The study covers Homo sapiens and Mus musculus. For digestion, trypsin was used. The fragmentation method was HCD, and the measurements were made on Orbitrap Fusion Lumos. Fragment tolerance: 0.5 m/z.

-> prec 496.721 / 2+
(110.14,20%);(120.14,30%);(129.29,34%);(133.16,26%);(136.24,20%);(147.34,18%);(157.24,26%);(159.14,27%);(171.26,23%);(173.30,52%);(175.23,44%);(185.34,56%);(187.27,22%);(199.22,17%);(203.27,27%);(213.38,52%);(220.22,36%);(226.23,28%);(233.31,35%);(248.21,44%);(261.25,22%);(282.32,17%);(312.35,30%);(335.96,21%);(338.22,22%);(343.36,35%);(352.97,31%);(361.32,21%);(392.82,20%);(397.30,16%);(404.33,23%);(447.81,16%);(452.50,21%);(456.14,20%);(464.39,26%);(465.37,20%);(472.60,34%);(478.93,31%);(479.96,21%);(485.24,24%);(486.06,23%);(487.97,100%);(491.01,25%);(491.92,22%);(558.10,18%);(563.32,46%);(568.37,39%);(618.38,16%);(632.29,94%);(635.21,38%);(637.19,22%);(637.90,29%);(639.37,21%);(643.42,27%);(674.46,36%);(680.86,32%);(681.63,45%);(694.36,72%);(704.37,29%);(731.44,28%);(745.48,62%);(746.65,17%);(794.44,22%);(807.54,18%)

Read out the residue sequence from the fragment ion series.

Precursor record: m/z 496.721 | charge 2+ | neutral mass 991.427 Da.

y series from the C-terminal end, starting value H2O + H+ (19.018):
y1 175.23: +156.21 = R
y2 338.22: +162.99 = Y
y3 485.24: +147.02 = tentatively F, or M(+15.99)
y4 632.29: +147.05 = F
y5 745.48: +113.19 = L/I
End of the y ladder to MH+: 246.95 = a gap that could be C(+57.02) + S

b series, N-terminal end first, starting from the mass of a proton (1.007):
b2 248.21: +247.20 = a gap that could be C(+57.02) + S
b3 361.32: +113.11 = L/I

Combined: [247.20]LF[147.02]YR. These steps give only the mass of each gap. L = Leu or Ile.

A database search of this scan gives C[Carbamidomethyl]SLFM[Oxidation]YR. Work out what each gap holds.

C[Carbamidomethyl]S weighs 247.063, for the gap of 247.20.
M[Oxidation] weighs 147.035, for the gap of 147.02.
Calculated mass 991.426 Da; observed 991.427 Da.

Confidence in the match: probable
Fragment matches: 120.14 [Imm-F] | 133.16 [a1] | 136.24 [Imm-Y] | 157.24 [y1-H2O] | 175.23 [y1] | 220.22 [a2] | 248.21 [b2] | 338.22 [y2] | 361.32 [b3] | 485.24 [y3] | 487.97 [precursor-H2O^2] | 632.29 [y4] | 745.48 [y5] | 746.65 [y5+i]